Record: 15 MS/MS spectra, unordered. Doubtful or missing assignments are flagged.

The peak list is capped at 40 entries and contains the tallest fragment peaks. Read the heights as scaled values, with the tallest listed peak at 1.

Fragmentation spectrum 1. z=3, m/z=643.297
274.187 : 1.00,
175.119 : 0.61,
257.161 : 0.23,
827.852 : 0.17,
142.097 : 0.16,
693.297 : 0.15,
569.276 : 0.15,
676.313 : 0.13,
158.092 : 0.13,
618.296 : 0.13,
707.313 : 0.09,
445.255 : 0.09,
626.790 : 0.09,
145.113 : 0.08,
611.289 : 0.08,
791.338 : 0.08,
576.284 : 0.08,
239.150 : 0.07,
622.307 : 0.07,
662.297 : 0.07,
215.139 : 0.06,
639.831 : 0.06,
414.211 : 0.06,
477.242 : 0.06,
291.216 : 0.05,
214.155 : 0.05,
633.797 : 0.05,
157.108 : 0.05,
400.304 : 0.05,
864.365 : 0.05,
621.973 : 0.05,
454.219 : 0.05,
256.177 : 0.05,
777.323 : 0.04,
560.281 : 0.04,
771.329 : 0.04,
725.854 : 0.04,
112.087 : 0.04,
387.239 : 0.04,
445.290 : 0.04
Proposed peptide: unidentified

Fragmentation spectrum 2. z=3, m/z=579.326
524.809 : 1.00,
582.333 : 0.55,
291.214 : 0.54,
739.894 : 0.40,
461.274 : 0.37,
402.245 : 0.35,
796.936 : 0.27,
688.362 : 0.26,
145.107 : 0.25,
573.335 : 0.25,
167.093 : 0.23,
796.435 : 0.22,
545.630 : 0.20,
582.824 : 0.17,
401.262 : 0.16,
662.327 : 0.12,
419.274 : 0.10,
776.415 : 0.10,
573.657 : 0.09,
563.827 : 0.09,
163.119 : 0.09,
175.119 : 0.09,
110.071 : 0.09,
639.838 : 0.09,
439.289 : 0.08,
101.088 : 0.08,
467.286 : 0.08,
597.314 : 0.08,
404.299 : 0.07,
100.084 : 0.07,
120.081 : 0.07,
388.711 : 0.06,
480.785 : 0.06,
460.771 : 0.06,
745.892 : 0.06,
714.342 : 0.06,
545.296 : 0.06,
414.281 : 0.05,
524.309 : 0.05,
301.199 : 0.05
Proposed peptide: [iTRAQ4plex]-ITVDDK[iTRAQ4plex]H[Carbamidomethyl]YQK[iTRAQ4plex]
Assignment confidence: moderate
Labelled peaks: 291.214: y1; 419.274: y2; 582.333: y3; 776.415: y4; 388.711: y4^2; 524.809: y5^2; 639.838: y7^2; 739.894: y9^2; 573.335: b4; 688.362: b5; 480.785: b6^2; 401.262: y2-H2O; 402.245: y2-NH3; 573.657: precursor-NH3^3; 439.289: K[iTRAQ4plex]H[Carbamidomethyl]-CO internal; 467.286: K[iTRAQ4plex]H[Carbamidomethyl] internal; 110.071: imm. H

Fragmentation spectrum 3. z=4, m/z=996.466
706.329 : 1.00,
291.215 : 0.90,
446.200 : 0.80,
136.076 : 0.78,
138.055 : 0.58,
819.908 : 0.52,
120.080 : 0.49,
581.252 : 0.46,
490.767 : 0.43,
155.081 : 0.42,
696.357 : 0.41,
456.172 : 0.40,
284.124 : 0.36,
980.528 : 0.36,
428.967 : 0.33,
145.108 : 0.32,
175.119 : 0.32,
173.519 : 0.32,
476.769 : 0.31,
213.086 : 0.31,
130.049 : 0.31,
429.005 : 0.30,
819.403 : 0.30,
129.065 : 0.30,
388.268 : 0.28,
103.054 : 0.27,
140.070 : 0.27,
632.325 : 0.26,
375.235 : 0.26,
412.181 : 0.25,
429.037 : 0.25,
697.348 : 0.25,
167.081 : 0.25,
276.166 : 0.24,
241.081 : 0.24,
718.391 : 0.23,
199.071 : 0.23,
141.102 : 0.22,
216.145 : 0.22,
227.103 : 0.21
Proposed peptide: [iTRAQ4plex]-ADDK[iTRAQ4plex]VYPGEQYTYMLLATEEQSPGEGDGNC[Carbamidomethyl]VTR selected as M+1
Assignment confidence: high
Bond coverage: 11 of 32
From protein: Ceruloplasmin (CP, P00450)
Labelled peaks: 175.119: y1; 276.166: y2; 375.235: y3; 706.329: y6; 581.252: y11^2; 216.145: b1; 446.200: b3; 718.391: b4; 980.528: b6; 490.767: b6^2; 632.325: b9^2; 696.357: b10^2; 819.403: b12-H2O^2; 155.081: PG internal; 284.124: PGE internal; 412.181: PGEQ internal; 456.172: PGEGD internal; 136.076: imm. Y; 145.108: whole tag; 819.908: b12-H2O^2 13C

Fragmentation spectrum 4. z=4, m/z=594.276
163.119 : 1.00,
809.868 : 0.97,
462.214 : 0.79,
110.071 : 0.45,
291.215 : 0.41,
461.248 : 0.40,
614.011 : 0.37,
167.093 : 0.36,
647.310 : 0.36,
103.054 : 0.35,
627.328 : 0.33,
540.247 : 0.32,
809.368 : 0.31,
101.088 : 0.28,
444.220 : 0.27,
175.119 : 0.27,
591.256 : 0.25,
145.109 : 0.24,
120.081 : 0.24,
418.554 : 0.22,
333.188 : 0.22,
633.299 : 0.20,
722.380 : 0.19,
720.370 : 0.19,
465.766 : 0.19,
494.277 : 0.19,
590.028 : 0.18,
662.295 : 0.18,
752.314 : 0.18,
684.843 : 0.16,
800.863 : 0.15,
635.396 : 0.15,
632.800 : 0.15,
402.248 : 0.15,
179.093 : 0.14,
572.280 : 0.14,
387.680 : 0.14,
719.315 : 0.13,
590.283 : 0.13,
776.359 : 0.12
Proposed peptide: [iTRAQ4plex]-MADEAGSEADHEGTH[Carbamidomethyl]STK[iTRAQ4plex]R
Assignment confidence: low
Could also be: [iTRAQ4plex]-MADEAGSEADH[Carbamidomethyl]EGTHSTK[iTRAQ4plex]R (very low); [iTRAQ4plex]-MADEAGSEADHE[Carbamidomethyl]GTHSTK[iTRAQ4plex]R (very low)
These differ only in where the modification sits.
Labelled peaks, taking the likeliest candidate: 175.119: y1; 635.396: y4; 465.766: y6^2; 494.277: y7^2; 627.328: y9^2; 418.554: y9^3; 684.843: y10^2; 462.214: b3; 591.256: b4; 662.295: b5; 719.315: b6; 590.028: precursor-NH3^4; 110.071: imm. H; 145.109: whole tag; 590.283: precursor-NH3^4 13C

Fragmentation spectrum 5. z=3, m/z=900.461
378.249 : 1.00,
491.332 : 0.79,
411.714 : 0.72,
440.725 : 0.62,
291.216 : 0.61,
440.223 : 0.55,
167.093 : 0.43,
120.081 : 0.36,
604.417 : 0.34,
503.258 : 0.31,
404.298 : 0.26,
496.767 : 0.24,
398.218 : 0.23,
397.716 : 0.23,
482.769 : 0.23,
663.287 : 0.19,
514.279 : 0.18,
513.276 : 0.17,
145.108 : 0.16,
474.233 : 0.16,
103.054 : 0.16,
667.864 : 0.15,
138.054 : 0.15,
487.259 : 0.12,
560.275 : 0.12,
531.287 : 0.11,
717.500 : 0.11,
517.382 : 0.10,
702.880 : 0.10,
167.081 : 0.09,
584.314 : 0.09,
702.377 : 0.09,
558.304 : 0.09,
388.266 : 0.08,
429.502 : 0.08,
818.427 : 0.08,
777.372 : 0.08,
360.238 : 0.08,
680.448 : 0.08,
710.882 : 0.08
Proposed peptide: [iTRAQ4plex]-EVGTPH[Carbamidomethyl]GIILDSVDAAFIC[Carbamidomethyl]PGSSR
Assignment confidence: low
Labelled peaks: 503.258: y5; 663.287: y6; 531.287: b4; 411.714: b6^2; 440.223: b7^2; 496.767: b8^2; 710.882: b12^2; 513.276: b4-H2O; 120.081: imm. F; 145.108: whole tag; 440.725: b7^2 13C

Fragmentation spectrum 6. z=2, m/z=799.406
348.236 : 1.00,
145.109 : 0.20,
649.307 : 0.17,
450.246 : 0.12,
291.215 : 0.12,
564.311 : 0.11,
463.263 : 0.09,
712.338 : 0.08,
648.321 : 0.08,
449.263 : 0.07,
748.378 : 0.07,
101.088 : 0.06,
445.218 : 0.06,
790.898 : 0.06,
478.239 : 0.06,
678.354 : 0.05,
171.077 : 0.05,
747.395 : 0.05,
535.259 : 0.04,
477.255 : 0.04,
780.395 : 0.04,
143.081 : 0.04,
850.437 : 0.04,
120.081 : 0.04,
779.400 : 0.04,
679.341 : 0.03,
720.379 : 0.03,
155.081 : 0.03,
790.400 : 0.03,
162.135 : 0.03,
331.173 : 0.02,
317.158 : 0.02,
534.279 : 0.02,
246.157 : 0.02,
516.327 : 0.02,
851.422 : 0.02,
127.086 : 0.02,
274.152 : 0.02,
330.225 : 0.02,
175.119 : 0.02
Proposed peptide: [iTRAQ4plex]-Q[Deamidated]GFGNVATNTDGK[iTRAQ4plex]
Assignment confidence: very high
Bond coverage: 12 of 12
From protein: Fibrinogen beta chain (FGB, P02675)
Labelled peaks: 291.215: y1; 348.236: y2; 463.263: y3; 564.311: y4; 678.354: y5; 779.400: y6; 850.437: y7; 274.152: b1; 331.173: b2; 478.239: b3; 535.259: b4; 649.307: b5; 748.378: b6; 330.225: y2-H2O; 246.157: a1; 450.246: a3; 720.379: a6; 790.400: precursor-H2O^2; 790.898: precursor-NH3^2; 120.081: imm. F; 145.109: whole tag

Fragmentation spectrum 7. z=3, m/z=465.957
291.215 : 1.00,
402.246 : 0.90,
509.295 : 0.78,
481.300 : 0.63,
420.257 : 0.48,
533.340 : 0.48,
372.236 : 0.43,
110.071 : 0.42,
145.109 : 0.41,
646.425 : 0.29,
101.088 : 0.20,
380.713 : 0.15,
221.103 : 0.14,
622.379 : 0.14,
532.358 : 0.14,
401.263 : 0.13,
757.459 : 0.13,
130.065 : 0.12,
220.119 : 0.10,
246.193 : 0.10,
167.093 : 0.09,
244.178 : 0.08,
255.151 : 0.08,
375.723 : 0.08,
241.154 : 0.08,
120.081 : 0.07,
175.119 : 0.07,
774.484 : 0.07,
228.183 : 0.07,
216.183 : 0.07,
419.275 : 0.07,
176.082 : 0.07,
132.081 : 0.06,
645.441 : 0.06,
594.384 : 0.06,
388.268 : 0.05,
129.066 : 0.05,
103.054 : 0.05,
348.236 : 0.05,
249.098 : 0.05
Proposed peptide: [iTRAQ4plex]-VQHIQLLQ[Deamidated]K[iTRAQ4plex]
Assignment confidence: high
Bond coverage: 8 of 8
From protein: Fibrinogen alpha chain (FGA, P02671)
Labelled peaks: 291.215: y1; 420.257: y2; 533.340: y3; 646.425: y4; 774.484: y5; 244.178: b1; 372.236: b2; 509.295: b3; 255.151: b3^2; 622.379: b4; 375.723: b5^2; 402.246: y2-H2O; 757.459: y5-NH3; 216.183: a1; 481.300: a3; 594.384: a4; 110.071: imm. H; 145.109: whole tag

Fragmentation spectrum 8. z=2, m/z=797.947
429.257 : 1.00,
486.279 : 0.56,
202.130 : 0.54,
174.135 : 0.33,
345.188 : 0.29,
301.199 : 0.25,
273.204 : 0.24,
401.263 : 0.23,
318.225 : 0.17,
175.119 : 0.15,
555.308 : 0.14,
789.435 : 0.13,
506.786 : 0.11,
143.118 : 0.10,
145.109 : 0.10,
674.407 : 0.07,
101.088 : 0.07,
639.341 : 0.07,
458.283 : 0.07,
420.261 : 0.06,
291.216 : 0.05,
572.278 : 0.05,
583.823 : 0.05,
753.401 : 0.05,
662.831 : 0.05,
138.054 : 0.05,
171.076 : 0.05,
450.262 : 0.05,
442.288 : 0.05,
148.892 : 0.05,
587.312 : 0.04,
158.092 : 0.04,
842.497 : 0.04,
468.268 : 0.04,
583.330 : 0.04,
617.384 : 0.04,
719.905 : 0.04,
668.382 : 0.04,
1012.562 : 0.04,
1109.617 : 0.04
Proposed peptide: [iTRAQ4plex]-GVQGPP[Oxidation]GPAGK[iTRAQ4plex]P[Oxidation]GR
Assignment confidence: moderate
Labelled peaks: 175.119: y1; 345.188: y3; 617.384: y4; 674.407: y5; 842.497: y7; 450.262: y8^2; 1012.562: y9; 506.786: y9^2; 1109.617: y10; 555.308: y10^2; 583.823: y11^2; 202.130: b1; 301.199: b2; 429.257: b3; 486.279: b4; 583.330: b5; 753.401: b7; 158.092: y1-NH3; 639.341: y12-NH3^2; 468.268: b4-H2O; 174.135: a1; 273.204: a2; 401.263: a3; 458.283: a4; 789.435: precursor-NH3^2; 171.076: P[Oxidation]G internal; 668.382: P[Oxidation]GPAGK[iTRAQ4plex] internal; 145.109: whole tag

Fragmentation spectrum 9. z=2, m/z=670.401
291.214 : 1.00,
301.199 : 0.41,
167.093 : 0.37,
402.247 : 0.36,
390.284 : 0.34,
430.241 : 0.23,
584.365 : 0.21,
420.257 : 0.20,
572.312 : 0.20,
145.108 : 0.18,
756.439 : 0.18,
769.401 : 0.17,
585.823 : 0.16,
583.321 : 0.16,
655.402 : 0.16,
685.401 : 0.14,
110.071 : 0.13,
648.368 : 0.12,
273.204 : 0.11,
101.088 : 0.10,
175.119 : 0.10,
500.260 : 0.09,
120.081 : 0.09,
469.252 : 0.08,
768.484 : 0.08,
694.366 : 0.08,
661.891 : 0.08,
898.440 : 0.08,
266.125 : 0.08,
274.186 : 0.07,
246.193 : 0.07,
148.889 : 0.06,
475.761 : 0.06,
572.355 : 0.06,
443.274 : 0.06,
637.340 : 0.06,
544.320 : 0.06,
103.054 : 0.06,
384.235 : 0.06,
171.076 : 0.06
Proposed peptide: [iTRAQ4plex]-LQGEIAH[Carbamidomethyl]VK[iTRAQ4plex]
Assignment confidence: high
Bond coverage: 6 of 8
From protein: Keratin, type II cytoskeletal 2 epidermal (KRT2, P35908)
Labelled peaks: 291.214: y1; 390.284: y2; 584.365: y3; 655.402: y4; 768.484: y5; 443.274: b3; 572.312: b4; 685.401: b5; 756.439: b6; 475.761: b7^2; 273.204: y1-H2O; 274.186: y1-NH3; 544.320: a4; 661.891: precursor-NH3^2; 266.125: AH[Carbamidomethyl] internal; 110.071: imm. H; 145.108: whole tag

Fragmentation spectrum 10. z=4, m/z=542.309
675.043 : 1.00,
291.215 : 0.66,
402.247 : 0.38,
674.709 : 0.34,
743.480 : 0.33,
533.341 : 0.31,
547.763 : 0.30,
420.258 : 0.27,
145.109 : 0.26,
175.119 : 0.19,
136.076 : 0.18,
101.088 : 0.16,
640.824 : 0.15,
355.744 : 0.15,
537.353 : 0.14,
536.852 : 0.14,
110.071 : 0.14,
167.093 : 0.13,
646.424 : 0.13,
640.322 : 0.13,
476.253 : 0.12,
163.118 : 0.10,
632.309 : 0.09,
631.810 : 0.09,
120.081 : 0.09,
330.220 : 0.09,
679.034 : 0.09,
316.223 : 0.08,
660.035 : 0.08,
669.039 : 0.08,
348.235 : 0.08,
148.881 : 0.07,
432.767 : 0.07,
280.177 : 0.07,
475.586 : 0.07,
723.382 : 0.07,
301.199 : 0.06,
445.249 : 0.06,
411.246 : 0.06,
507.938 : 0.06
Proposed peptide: [iTRAQ4plex]-LK[iTRAQ4plex]EC[Carbamidomethyl]C[Carbamidomethyl]D[Carbamidomethyl]K[iTRAQ4plex]PLLEK[iTRAQ4plex]
Assignment confidence: low
Could also be: [iTRAQ4plex]-LK[iTRAQ4plex]E[Carbamidomethyl]C[Carbamidomethyl]C[Carbamidomethyl]DK[iTRAQ4plex]PLLEK[iTRAQ4plex] (very low)
These differ only in where the modification sits.
Labelled peaks, taking the likeliest candidate: 291.215: y1; 420.258: y2; 533.341: y3; 646.424: y4; 743.480: y5; 330.220: b3^2; 402.247: y2-H2O; 145.109: whole tag

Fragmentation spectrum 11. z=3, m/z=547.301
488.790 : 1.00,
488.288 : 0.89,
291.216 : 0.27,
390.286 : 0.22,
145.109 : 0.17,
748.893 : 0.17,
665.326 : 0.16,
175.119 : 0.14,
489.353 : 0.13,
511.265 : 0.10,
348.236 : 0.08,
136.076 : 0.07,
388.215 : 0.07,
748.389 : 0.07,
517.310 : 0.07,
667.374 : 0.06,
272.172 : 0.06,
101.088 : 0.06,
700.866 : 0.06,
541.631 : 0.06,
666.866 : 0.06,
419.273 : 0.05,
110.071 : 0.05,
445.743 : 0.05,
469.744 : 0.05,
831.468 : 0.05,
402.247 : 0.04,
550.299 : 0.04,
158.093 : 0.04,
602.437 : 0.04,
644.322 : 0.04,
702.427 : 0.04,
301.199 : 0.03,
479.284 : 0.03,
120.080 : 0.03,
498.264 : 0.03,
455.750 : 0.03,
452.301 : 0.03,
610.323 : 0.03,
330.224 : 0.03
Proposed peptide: [iTRAQ4plex]-YLEN[Deamidated]GK[iTRAQ4plex]ETLQR
Assignment confidence: very high
Bond coverage: 6 of 10
Labelled peaks: 175.119: y1; 517.310: y4; 488.288: y7^2; 610.323: y9^2; 666.866: y10^2; 550.299: b3; 665.326: b4; 158.093: y1-NH3; 479.284: y7-H2O^2; 136.076: imm. Y; 145.109: whole tag; 488.790: y7^2 13C

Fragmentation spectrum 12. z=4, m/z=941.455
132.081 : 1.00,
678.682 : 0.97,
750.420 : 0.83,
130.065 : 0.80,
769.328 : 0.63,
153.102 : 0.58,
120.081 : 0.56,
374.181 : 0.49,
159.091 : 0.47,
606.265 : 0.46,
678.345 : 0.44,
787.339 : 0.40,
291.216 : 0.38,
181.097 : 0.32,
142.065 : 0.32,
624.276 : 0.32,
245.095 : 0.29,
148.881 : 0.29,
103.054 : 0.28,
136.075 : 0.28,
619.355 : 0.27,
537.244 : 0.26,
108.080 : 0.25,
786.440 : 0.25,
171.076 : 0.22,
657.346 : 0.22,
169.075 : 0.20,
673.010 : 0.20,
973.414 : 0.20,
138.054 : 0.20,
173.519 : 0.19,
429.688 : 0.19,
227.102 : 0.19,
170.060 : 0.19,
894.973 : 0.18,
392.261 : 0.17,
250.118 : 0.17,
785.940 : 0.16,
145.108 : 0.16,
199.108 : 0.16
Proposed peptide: [iTRAQ4plex]-NDYSYWLSTPEPMPM[Oxidation]SMAPITGENIRPFISR selected as M+2
Assignment confidence: very low
Could also be: [iTRAQ4plex]-NDYSYWLSTPEPM[Oxidation]PMSMAPITGENIRPFISR selected as M+2 (very low); [iTRAQ4plex]-NDYSYWLSTPEP[Oxidation]MPMSMAPITGENIRPFISR selected as M+2 (very low); [iTRAQ4plex]-NDYSYWLSTPEPMP[Oxidation]MSMAPITGENIRPFISR selected as M+2 (very low)
These differ only in where the modification sits.
Labelled peaks, taking the likeliest candidate: 619.355: y5; 750.420: y13^2; 785.940: y14^2; 894.973: y16^2; 678.345: y18^3; 374.181: b2; 537.244: b3; 624.276: b4; 787.339: b5; 973.414: b6; 606.265: b4-H2O; 769.328: b5-H2O; 181.097: TP-H2O internal; 199.108: TP internal; 227.102: PE internal; 245.095: PM[Oxidation] internal; 120.081: imm. F; 136.075: imm. Y; 159.091: imm. W; 145.108: whole tag; 678.682: y18^3 13C; 786.440: y14^2 13C

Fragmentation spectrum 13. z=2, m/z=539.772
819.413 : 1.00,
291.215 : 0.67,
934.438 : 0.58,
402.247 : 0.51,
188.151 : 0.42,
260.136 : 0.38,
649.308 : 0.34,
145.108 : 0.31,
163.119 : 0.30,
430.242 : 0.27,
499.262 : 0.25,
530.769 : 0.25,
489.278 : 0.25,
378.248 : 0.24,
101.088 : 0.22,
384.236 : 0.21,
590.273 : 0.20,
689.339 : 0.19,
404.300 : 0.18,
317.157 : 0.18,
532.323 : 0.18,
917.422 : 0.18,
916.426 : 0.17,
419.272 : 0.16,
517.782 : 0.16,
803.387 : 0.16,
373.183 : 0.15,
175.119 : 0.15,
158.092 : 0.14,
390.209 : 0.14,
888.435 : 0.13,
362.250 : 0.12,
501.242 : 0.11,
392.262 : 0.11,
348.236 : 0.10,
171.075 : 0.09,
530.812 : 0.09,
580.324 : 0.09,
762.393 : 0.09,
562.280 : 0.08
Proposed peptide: [iTRAQ4plex]-N[Deamidated]GLC[Carbamidomethyl]VNTR
Assignment confidence: very high
Bond coverage: 7 of 7
From protein: Fibrillin-1 (FBN1, P35555)
Labelled peaks: 175.119: y1; 390.209: y3; 489.278: y4; 649.308: y5; 762.393: y6; 819.413: y7; 260.136: b1; 317.157: b2; 430.242: b3; 590.273: b4; 689.339: b5; 803.387: b6; 158.092: y1-NH3; 373.183: y3-NH3; 402.247: a3; 562.280: a4; 530.769: precursor-H2O^2; 145.108: whole tag

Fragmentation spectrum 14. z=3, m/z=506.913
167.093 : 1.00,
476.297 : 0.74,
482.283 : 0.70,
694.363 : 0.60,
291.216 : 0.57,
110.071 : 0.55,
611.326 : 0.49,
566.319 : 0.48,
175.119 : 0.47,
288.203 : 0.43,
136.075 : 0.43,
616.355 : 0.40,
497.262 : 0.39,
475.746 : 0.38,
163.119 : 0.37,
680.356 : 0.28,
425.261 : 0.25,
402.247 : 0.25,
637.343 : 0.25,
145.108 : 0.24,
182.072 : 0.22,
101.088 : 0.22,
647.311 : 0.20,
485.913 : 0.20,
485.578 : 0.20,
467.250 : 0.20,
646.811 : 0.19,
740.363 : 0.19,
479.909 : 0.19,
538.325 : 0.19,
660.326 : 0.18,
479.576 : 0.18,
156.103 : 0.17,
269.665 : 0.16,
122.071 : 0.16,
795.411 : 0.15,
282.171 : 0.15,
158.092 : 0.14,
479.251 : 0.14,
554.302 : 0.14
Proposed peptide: [iTRAQ4plex]-HTNYTM[Oxidation]EH[Carbamidomethyl]IR
Assignment confidence: moderate
Could also be: [iTRAQ4plex]-HTNYTM[Oxidation]E[Carbamidomethyl]HIR (very low)
These differ only in where the modification sits.
Labelled peaks, taking the likeliest candidate: 175.119: y1; 288.203: y2; 482.283: y3; 611.326: y4; 282.171: b1; 497.262: b3; 660.326: b4; 158.092: y1-NH3; 694.363: y5-CH4SO; 795.411: y6-CH4SO; 479.251: b3-H2O; 485.578: precursor-CH4SO^3; 110.071: imm. H; 136.075: imm. Y; 145.108: whole tag; 485.913: precursor-CH4SO^3 13C

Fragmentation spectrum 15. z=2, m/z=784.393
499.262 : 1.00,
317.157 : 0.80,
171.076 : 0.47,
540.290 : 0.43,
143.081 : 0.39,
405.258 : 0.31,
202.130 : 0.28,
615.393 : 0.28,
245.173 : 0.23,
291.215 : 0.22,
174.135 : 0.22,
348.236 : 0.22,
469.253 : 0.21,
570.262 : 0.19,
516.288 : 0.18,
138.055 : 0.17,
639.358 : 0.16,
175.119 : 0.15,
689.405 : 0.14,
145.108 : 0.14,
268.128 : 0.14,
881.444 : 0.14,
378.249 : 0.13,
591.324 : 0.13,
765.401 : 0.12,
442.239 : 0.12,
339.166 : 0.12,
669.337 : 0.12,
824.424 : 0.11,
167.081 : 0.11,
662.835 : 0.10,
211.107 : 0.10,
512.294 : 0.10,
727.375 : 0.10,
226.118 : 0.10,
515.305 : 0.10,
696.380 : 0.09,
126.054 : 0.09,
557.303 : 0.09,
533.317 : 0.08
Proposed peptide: [iTRAQ4plex]-GDP[Oxidation]GTVGPP[Oxidation]GPVGER
Assignment confidence: moderate
Labelled peaks: 175.119: y1; 557.303: y5; 727.375: y7; 824.424: y8; 881.444: y9; 202.130: b1; 317.157: b2; 442.239: y4-H2O; 570.262: b5-H2O; 669.337: b6-H2O; 174.135: a1; 268.128: GPP[Oxidation] internal; 145.108: whole tag

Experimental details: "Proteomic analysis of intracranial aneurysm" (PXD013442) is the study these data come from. The sample was taken from Homo sapiens. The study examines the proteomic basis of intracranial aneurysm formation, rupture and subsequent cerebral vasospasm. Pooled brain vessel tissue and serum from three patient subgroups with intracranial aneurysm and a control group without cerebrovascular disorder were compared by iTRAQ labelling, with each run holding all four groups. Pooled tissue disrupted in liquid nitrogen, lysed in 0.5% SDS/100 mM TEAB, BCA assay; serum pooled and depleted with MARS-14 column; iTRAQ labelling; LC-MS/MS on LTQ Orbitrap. The sample: material: brain vessel tissue; groups in itraq mix: control and three intracranial aneurysm subgroups (pooled). Digestion enzyme: trypsin. The peptide ions were fragmented by HCD; the mass spectrometer was LTQ Orbitrap.